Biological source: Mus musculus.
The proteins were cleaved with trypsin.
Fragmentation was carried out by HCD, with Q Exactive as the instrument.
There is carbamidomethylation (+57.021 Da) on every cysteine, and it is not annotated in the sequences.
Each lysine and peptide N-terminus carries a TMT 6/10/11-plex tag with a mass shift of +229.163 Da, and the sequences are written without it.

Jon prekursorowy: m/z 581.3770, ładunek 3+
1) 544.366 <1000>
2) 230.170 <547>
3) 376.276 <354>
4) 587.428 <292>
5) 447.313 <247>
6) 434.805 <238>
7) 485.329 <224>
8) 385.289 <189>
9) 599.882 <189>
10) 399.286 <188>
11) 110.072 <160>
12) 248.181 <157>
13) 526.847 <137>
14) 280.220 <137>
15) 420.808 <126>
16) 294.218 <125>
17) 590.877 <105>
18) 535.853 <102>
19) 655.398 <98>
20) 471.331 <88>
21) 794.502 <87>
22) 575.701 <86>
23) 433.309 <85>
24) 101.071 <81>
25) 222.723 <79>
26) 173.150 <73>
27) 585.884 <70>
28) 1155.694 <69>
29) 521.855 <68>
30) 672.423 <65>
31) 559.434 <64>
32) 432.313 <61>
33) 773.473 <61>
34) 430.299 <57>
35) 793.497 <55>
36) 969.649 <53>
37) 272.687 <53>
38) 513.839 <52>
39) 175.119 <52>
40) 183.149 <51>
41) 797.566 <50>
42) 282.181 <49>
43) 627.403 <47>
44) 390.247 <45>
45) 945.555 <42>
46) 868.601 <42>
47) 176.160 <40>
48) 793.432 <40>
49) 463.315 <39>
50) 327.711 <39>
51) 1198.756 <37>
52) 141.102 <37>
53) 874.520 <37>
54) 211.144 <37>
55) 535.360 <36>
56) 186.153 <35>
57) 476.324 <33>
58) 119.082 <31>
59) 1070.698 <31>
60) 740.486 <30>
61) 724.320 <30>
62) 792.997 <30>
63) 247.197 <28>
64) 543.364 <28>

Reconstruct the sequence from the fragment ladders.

For the precursor at m/z 581.3770 in charge state 3+, the neutral mass is 1741.109 Da.

y ions: C-terminus first, starting mass water plus a proton (19.018):
y1 376.276: +357.258 = K(+229.16)
y2 447.313: +71.037 = A
y3 544.366: +97.053 = P
y4 672.423: +128.057 = Q
y5 773.473: +101.050 = T
y6 874.520: +101.047 = T
y7 945.555: +71.035 = A
y9 1155.694: +210.139 = possibly L/I + P (order not shown)
Difference between MH+ and the last y ion: 586.42 = K(+229.16) with the terminal +229.16

Beginning at a proton (1.007), read the b ions from the N-terminus:
b1 587.428: +586.421 = K(+229.16) with the terminal +229.16
b3 797.566: +210.138 = possibly L/I + P (order not shown)
b4 868.601: +71.035 = A
b5 969.649: +101.048 = T
b6 1070.698: +101.049 = T
b7 1198.756: +128.058 = Q
The last b ion falls 525.35 short of MH+ minus water, which corresponds to a gap, not read here

Result: K<210.138>ATTQPAK, incomplete where a mass is shown.

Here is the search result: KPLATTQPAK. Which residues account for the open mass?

- PL: calculated 210.137, observed 210.138
Whole peptide: calculated 1741.107 Da, measured 1741.109.

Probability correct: 99%
Ion assignments: 544.366 y3 | 230.170 cleaved tag | 376.276 y1 | 587.428 b1 | 447.313 y2 | 434.805 b4++ | 485.329 b5++ | 599.882 b7++ | 399.286 b3++ | 526.847 b6-H2O++ | 294.218 b1++ | 590.877 b7-H2O++ | 535.853 b6++ | 655.398 y4-NH3 | 575.701 prec-NH3+++ | 101.071 imm(Q) | 1155.694 y9 | 672.423 y4 | 559.434 a1 | 773.473 y5 | 969.649 b5 | 272.687 y3++ | 183.149 int(PL-CO) | 797.566 b3 | 282.181 int(PLA) | 945.555 y7 | 868.601 b4 | 1198.756 b7 | 874.520 y6 | 211.144 int(PL) | 476.324 b5-H2O++ | 1070.698 b6